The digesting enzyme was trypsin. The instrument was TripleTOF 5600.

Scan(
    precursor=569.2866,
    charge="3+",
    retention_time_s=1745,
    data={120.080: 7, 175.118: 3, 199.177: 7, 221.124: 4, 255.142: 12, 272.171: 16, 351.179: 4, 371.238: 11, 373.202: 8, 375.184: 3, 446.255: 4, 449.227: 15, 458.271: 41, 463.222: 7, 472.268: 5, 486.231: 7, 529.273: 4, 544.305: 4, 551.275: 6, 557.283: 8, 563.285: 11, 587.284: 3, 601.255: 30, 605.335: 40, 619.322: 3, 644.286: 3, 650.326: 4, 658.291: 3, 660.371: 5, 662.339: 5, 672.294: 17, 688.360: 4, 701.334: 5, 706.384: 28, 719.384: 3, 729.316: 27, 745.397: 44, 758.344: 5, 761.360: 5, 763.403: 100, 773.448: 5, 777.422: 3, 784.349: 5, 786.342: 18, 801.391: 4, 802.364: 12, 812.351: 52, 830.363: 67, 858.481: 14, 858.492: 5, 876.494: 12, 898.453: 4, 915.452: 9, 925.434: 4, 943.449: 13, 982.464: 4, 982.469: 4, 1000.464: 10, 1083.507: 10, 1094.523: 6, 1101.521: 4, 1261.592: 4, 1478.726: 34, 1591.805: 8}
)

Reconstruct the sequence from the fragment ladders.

At charge 3+, a precursor m/z of 569.2866 gives a neutral mass of 1704.838 Da.

Reading the y ions from the C-terminus, with water plus a proton (19.018) as the start:
y1 175.118: +156.100 = R
y2 272.171: +97.053 = P
y3 371.238: +99.067 = V
y4 458.271: +87.033 = S
y5 605.335: +147.064 = F
y6 706.384: +101.049 = T
y7 763.403: +57.019 = G
y8 876.494: +113.091 = L/I
Between the last y ion and the whole peptide (MH+): 829.35 = a stretch that the mass alone does not identify

b series | from N-terminus | start H+ (1.007):
b 486.231: +485.224 = a stretch that the mass alone does not identify
b 601.255: +115.024 = D
b 672.294: +71.039 = A
b 729.316: +57.022 = G
b 830.363: +101.047 = T
b 943.449: +113.086 = L/I
b 1000.464: +57.015 = G
b 1101.521: +101.057 = T

Combined: <gap 485.224>DAGTLGTFSVPR. These steps give only the mass of each gap. Each L may be isoleucine.

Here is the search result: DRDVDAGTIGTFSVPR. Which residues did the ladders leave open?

Gap 485.224 -> DRDV (485.223)
Whole peptide: calculated 1704.843 Da, measured 1704.838.

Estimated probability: 99%
Identified fragments: 175.118: y1 | 272.171: y2 | 371.238: y3 | 458.271: y4 | 605.335: y5 | 706.384: y6 | 763.403: y7 | 876.494: y8 | 486.231: b4 | 601.255: b5 | 672.294: b6 | 729.316: b7 | 830.363: b8 | 943.449: b9 | 1000.464: b10 | 1101.521: b11 | 255.142: y2-NH3 | 221.124: y4-NH3++ | 745.397: y7-H2O | 373.202: y7-H2O++ | 858.481: y8-H2O | 544.305: y11-H2O++ | 812.351: b8-H2O | 925.434: b9-H2O | 463.222: b9-H2O++ | 982.464: b10-H2O | 1083.507: b11-H2O | 802.364: a8 | 915.452: a9 | 563.285: precursor-H2O+++ | 120.080: immonium F